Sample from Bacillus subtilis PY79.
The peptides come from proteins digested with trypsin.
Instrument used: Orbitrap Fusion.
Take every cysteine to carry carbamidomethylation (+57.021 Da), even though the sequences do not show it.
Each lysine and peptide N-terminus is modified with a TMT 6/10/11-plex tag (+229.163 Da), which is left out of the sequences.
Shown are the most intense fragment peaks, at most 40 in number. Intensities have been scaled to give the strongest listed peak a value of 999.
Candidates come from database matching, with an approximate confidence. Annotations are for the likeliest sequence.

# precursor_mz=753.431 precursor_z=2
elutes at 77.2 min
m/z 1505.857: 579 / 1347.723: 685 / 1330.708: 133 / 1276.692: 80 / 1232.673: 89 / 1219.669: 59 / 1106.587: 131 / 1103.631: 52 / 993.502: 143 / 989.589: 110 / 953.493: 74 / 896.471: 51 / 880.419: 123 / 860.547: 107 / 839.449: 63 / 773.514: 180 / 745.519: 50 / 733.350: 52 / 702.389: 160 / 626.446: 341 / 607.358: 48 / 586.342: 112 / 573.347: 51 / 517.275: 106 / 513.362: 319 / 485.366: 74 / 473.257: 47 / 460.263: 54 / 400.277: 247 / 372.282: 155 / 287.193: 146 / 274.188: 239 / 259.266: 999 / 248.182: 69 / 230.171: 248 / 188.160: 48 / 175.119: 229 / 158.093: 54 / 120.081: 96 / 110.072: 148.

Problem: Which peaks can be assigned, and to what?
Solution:
175.119 → y1
274.188 → y2
517.275 → y4
733.350 → y6
880.419 → y7
993.502 → y8
1106.587 → y9
1219.669 → y10
287.193 → b1
400.277 → b2
513.362 → b3
626.446 → b4
773.514 → b5
860.547 → b6
989.589 → b7
1103.631 → b8
1232.673 → b9
158.093 → y1-NH3
372.282 → a2
485.366 → a3
745.519 → a5
1505.857 → precursor
120.081 → Imm-F
230.171 → whole tag

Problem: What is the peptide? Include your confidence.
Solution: GLLLFSENEVR (confidence 99%)
Looks chimeric with: ETLEHGGFCFQDFTLAR (3+, m/z 753.03): b2 460.263, b3 573.347, y5 607.358, b4 702.389, b5 839.449, b6 896.471, b7 953.493